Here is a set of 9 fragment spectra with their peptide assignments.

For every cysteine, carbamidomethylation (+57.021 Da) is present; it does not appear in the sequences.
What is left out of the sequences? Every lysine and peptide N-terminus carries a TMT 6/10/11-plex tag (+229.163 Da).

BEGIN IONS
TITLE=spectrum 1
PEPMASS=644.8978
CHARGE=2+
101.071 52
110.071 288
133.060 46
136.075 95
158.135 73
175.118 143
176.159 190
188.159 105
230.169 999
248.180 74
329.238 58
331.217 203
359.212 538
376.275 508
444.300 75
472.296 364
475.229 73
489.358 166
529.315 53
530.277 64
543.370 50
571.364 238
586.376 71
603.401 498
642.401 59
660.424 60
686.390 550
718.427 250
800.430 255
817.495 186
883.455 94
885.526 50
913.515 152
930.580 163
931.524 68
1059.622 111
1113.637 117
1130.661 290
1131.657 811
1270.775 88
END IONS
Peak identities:
- y1, 376.28
- y2, 489.36
- y3, 603.40
- y4, 718.43
- y5, 817.50
- y6, 930.58
- b1, 359.21
- b2, 472.30
- b3, 571.36
- b4, 686.39
- b5, 800.43
- b6, 913.52
- y3-NH3, 586.38
- a1, 331.22
- a2, 444.30
- a3, 543.37
- a6, 885.53
- intact tag, 230.17
Sequence: ELVDNLK [high]
Mods: only the fixed ones
Chemical formula: C52[13C]8H103N11[15N]2O17
Mass error: +0.5 ppm
Intensity explained: 64%
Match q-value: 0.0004
Neutral mass: 1287.781 Da

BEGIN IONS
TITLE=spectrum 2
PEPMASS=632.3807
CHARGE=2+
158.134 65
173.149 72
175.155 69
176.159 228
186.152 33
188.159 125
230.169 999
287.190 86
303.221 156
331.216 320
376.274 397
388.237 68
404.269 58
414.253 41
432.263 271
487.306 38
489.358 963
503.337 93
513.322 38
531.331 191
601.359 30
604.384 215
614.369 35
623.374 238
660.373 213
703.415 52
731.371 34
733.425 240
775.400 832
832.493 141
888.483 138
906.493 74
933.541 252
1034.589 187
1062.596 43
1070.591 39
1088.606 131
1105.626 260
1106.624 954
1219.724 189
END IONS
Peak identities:
- y1, 376.27
- y2, 489.36
- y3, 604.38
- y4, 733.43
- y5, 832.49
- y6, 933.54
- b1, 331.22
- b2, 432.26
- b3, 531.33
- b4, 660.37
- b5, 775.40
- b6, 888.48
- b2-H2O, 414.25
- b3-H2O, 513.32
- a1, 303.22
- a2, 404.27
- a3, 503.34
- parent-H2O++, 623.37
- intact tag, 230.17
Sequence: TTVEDLK [high]
Mods: only the fixed ones
Chemical formula: C50[13C]8H100N10[15N]2O18
Mass error: -1.5 ppm
Intensity explained: 67%
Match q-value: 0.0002
Neutral mass: 1262.747 Da

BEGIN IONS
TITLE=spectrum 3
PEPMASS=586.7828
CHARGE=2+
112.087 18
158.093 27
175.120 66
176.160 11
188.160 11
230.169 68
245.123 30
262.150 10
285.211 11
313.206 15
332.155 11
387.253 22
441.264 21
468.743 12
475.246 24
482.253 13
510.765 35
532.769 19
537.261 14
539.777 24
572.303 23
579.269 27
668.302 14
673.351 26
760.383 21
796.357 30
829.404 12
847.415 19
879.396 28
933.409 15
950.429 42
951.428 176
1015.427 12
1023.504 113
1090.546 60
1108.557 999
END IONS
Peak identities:
- y1, 175.12
- y2, 262.15
- y5, 537.26
- y6, 668.30
- y7, 796.36
- y1-NH3, 158.09
- y2-NH3, 245.12
- y3-NH3, 332.16
- b2-CH4SO, 441.26
- b3-CH4SO, 572.30
- b4-CH4SO, 673.35
- b5-CH4SO, 760.38
- b6-CH4SO, 847.42
- imm R-NH3, 112.09
- intact tag, 230.17
Sequence: M(+15.99)QMTSSSR [fairly high]
Mods: oxidation on M1
Chemical formula: C42[13C]4H82N13[15N]O17S2
Mass error: -1.5 ppm
Intensity explained: 19%
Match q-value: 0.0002
Neutral mass: 1171.551 Da

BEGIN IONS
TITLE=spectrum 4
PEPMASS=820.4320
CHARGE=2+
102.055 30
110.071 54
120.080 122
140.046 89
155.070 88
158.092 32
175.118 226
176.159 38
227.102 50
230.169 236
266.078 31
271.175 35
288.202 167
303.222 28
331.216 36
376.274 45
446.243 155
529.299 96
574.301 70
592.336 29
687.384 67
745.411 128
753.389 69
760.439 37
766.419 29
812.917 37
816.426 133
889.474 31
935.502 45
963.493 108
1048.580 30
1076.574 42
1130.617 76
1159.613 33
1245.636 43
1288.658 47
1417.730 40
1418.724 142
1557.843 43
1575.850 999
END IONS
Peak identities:
- y1, 175.12
- y2, 288.20
- b1, 331.22
- b2, 446.24
- b3, 574.30
- b4, 687.38
- b5, 816.43
- b6, 963.49
- b7, 1076.57
- y1-NH3, 158.09
- y2-NH3, 271.18
- y7-CH4SO, 889.47
- y9-CH4SO, 1130.62
- y10-CH4SO, 1245.64
- b8-CH4SO, 1159.61
- b9-CH4SO, 1288.66
- a1, 303.22
- a6, 935.50
- a7, 1048.58
- imm E, 102.06
- imm F, 120.08
- intact tag, 230.17
Sequence: TDQIEFLM(+15.99)ELR [high]
Mods: oxidation on M8
Chemical formula: C69[13C]4H119N16[15N]O23S
Mass error: +0.3 ppm
Intensity explained: 47%
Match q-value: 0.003
Neutral mass: 1638.849 Da

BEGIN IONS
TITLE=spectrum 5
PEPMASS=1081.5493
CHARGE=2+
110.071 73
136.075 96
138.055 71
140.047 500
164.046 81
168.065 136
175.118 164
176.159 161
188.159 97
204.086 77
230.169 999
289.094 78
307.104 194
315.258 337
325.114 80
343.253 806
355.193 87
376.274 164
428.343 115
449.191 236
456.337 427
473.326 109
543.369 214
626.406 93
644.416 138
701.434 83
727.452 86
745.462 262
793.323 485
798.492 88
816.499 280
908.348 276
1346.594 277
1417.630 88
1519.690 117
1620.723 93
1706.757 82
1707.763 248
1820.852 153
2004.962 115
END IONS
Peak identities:
- y1, 175.12
- y4, 449.19
- y7, 793.32
- y8, 908.35
- y12, 1346.59
- y13, 1417.63
- y16, 1706.76
- b1, 343.25
- b2, 456.34
- b3, 543.37
- b4, 644.42
- b5, 745.46
- b6, 816.50
- b4-H2O, 626.41
- b5-H2O, 727.45
- b6-H2O, 798.49
- a1, 315.26
- a2, 428.34
- intact tag, 230.17
Sequence: LISTTAPILDDTNEGCGR [high]
Mods: only the fixed ones
Chemical formula: C87[13C]4H153N24[15N]O33S
Mass error: -2.2 ppm
Intensity explained: 66%
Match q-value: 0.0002
Neutral mass: 2161.084 Da

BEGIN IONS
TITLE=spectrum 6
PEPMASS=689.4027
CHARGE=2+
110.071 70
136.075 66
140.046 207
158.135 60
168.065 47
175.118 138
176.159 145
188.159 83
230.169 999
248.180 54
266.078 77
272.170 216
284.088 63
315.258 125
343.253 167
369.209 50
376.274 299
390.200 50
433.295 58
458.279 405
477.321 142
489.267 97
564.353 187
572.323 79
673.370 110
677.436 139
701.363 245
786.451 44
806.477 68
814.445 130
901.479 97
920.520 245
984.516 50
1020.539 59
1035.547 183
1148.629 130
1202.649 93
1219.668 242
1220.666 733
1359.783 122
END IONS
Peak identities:
- y1, 376.27
- y2, 477.32
- y3, 564.35
- y4, 677.44
- y5, 806.48
- y6, 920.52
- y7, 1035.55
- b1, 343.25
- b2, 458.28
- b3, 572.32
- b4, 701.36
- b5, 814.45
- b6, 901.48
- b7-H2O, 984.52
- a1, 315.26
- a4, 673.37
- a5, 786.45
- intact tag, 230.17
Sequence: LDNELSTK [high]
Mods: only the fixed ones
Chemical formula: C54[13C]8H106N12[15N]2O20
Mass error: -0.6 ppm
Intensity explained: 57%
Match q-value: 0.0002
Neutral mass: 1376.791 Da

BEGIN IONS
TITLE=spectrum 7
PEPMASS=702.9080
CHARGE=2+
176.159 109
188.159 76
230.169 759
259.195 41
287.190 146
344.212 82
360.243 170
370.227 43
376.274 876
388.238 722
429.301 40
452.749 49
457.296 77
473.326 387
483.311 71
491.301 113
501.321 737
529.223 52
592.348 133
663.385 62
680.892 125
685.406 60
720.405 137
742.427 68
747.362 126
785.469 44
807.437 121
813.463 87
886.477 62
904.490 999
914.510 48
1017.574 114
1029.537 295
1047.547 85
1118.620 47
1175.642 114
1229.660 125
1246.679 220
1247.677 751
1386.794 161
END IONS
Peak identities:
- y1, 376.27
- y2, 491.30
- y3, 592.35
- y4, 663.39
- y5, 720.41
- y6, 807.44
- y7, 904.49
- y7++, 452.75
- y8, 1017.57
- y9, 1118.62
- b1, 287.19
- b2, 388.24
- b3, 501.32
- b5, 685.41
- b6, 742.43
- b7, 813.46
- b8, 914.51
- b9, 1029.54
- y7-H2O, 886.48
- b2-H2O, 370.23
- b3-H2O, 483.31
- a1, 259.20
- a2, 360.24
- a3, 473.33
- a7, 785.47
- int. PSGATD, 529.22
- intact tag, 230.17
Sequence: GTLPSGATDK [high]
Mods: only the fixed ones
Chemical formula: C55[13C]8H107N13[15N]2O20
Mass error: -0.8 ppm
Intensity explained: 75%
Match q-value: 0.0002
Neutral mass: 1403.801 Da

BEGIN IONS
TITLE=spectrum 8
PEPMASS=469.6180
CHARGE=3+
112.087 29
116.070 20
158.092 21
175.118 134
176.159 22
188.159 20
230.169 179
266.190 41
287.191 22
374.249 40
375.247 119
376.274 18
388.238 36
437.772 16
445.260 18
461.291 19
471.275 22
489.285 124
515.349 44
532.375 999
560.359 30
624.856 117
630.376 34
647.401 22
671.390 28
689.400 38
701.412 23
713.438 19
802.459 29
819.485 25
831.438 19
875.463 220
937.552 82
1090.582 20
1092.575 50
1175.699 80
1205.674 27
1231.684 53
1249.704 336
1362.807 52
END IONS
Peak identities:
- y1, 175.12
- y2, 532.38
- y3, 647.40
- y5, 819.49
- b1, 287.19
- b2, 388.24
- b3, 489.29
- b5, 689.40
- b7, 875.46
- y1-NH3, 158.09
- y2-NH3, 515.35
- y3-NH3, 630.38
- y4-NH3, 701.41
- y5-NH3, 802.46
- b3-H2O, 471.28
- b5-H2O, 671.39
- a3, 461.29
- imm R-NH3, 112.09
- intact tag, 230.17
Sequence: GTTVTADKR [high]
Mods: only the fixed ones
Chemical formula: C54[13C]8H109N15[15N]2O19
Mass error: +1.9 ppm
Intensity explained: 63%
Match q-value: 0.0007
Neutral mass: 1405.832 Da

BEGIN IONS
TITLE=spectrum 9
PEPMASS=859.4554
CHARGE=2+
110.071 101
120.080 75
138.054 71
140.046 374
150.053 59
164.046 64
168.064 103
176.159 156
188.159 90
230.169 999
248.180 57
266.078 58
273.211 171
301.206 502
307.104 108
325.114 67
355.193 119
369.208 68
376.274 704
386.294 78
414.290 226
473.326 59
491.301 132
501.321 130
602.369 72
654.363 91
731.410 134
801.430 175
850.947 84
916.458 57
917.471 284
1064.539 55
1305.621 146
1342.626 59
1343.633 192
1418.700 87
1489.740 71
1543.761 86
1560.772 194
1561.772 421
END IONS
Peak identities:
- y1, 376.27
- y2, 491.30
- y3, 654.36
- y4, 801.43
- y5, 916.46
- b1, 301.21
- b2, 414.29
- b3, 501.32
- b4, 602.37
- b5, 731.41
- b7, 917.47
- b8, 1064.54
- b10, 1342.63
- a1, 273.21
- a2, 386.29
- a3, 473.33
- parent-NH3++, 850.95
- imm F, 120.08
- intact tag, 230.17
Sequence: ALSTEADFYDK [high]
Mods: only the fixed ones
Chemical formula: C72[13C]8H122N14[15N]2O25
Mass error: -0.8 ppm
Intensity explained: 60%
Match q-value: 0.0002
Neutral mass: 1716.896 Da

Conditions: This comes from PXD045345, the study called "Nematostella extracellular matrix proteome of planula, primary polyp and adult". Source organism: Nematostella vectensis. Digestion was done with trypsin. The mass spectrometer was Q Exactive.